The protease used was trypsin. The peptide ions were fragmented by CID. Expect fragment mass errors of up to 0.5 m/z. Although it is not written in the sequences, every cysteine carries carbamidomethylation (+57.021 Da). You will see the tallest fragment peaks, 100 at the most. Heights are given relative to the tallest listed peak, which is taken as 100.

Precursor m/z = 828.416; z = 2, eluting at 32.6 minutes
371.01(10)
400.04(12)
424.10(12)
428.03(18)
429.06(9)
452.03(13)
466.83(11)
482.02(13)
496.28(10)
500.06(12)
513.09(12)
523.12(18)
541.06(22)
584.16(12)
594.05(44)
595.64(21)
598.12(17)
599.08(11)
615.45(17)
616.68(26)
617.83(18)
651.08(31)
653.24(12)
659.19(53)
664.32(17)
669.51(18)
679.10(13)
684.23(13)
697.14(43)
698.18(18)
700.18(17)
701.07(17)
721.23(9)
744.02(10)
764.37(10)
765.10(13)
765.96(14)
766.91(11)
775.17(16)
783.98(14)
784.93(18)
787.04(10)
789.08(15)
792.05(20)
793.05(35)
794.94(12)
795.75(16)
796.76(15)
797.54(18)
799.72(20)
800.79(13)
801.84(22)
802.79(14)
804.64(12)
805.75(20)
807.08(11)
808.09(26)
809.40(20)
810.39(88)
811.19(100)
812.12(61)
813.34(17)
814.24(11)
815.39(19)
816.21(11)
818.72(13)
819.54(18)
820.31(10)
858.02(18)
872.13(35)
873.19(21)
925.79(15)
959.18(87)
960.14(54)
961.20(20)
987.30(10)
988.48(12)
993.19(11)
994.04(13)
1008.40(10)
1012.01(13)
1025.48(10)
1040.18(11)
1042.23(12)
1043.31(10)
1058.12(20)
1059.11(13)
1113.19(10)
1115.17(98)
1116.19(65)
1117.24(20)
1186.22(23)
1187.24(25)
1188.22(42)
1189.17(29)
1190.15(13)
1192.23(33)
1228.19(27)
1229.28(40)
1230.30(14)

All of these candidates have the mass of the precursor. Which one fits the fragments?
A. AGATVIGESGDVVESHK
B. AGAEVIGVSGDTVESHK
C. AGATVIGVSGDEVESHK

(B)
Matching the b and y ions to the spectrum gives 9 for A, 18 for B and 10 for C.

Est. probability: 99%
Interpreted peaks:
1115.17,y11
959.18,y9
1116.19,y11 isotope
960.14,y9 isotope
697.14,b8
793.05,y16^2+
872.13,y8
541.06,b6
873.19,y8 isotope
698.18,b8 isotope
523.12,b6-H2O
428.03,b5
598.12,b7
700.18,y6
679.10,b8-H2O
482.02,y4-H2O
513.09,a6
500.06,y4
599.08,y5
371.01,y3